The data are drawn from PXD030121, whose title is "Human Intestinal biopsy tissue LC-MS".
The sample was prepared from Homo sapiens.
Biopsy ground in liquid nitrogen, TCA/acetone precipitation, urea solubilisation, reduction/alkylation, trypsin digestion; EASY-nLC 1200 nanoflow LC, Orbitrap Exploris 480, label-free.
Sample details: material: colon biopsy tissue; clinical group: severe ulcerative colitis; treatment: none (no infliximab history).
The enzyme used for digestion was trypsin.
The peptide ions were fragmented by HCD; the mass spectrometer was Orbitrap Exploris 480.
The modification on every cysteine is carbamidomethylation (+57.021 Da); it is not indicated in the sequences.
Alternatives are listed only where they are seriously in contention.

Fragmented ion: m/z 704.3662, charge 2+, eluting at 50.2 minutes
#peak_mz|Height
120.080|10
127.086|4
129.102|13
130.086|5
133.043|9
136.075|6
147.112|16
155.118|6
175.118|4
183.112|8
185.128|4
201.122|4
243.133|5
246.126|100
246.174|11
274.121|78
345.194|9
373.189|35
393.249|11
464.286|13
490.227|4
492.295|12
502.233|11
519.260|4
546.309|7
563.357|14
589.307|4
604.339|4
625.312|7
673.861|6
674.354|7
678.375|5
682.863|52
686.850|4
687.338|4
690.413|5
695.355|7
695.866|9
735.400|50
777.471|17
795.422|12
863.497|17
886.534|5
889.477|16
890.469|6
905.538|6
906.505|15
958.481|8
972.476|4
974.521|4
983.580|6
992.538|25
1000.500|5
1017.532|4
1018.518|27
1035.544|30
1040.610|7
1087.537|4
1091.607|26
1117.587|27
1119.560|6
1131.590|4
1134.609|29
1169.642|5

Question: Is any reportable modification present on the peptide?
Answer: Yes, namely carbamylation on K5.

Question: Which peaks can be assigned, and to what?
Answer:
* 246.126 = a2
* 274.121 = b2
* 735.400 = y7
* 373.189 = b3
* 1035.544 = y9
* 1134.609 = y10
* 1117.587 = y10-NH3
* 1018.518 = y9-NH3
* 889.477 = y8-NH3
* 147.112 = y1
* 906.505 = y8
* 563.357 = y5
* 129.102 = y1-H2O
* 464.286 = y4
* 393.249 = y3
* 502.233 = b4
* 120.080 = F immonium
* 133.043 = a1
* 345.194 = a3
* 695.355 = p-H2O²⁺
* 678.375 = y6
* 130.086 = y1-NH3
* 1017.532 = y9-H2O

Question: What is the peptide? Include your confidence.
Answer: CLVEK(carb)GDVAFVK, probability 90%